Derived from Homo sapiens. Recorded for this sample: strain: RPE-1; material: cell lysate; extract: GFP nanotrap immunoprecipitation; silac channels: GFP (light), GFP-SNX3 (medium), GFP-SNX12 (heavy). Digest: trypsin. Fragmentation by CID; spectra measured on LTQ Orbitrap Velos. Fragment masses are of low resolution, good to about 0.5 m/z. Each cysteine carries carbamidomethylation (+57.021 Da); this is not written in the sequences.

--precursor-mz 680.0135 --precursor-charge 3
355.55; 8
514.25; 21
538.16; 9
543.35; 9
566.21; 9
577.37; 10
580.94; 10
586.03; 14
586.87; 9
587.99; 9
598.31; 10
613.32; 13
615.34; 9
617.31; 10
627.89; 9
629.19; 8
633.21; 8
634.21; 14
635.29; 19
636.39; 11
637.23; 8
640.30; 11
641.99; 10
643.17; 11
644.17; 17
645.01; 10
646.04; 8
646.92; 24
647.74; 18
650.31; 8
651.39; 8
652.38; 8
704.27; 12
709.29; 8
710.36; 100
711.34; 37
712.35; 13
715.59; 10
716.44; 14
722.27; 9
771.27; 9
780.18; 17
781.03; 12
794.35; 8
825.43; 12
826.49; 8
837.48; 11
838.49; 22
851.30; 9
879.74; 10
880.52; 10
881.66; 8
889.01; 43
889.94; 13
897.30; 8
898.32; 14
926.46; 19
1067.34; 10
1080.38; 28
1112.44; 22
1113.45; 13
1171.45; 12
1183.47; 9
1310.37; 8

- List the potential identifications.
  EK[Label:2H(4)]TVQQHAGETDPVTTMR[Label:13C(6)], 99%

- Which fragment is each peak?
  514.25 (y4), 598.31 (b11-H2O^2+), 613.32 (y5), 704.27 (b13-H2O^2+), 710.36 (y6), 711.34 (y6 M+1), 825.43 (y7), 826.49 (y7 M+1), 837.48 (b7-H2O), 838.49 (y15^2+ or b7-NH3), 889.01 (y16^2+), 926.46 (y8 or b8), 1112.44 (y10 or b10), 1183.47 (y11)

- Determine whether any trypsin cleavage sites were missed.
  Missed sites: 0.

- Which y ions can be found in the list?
  y4, y5, y6, y7, y11 and y16.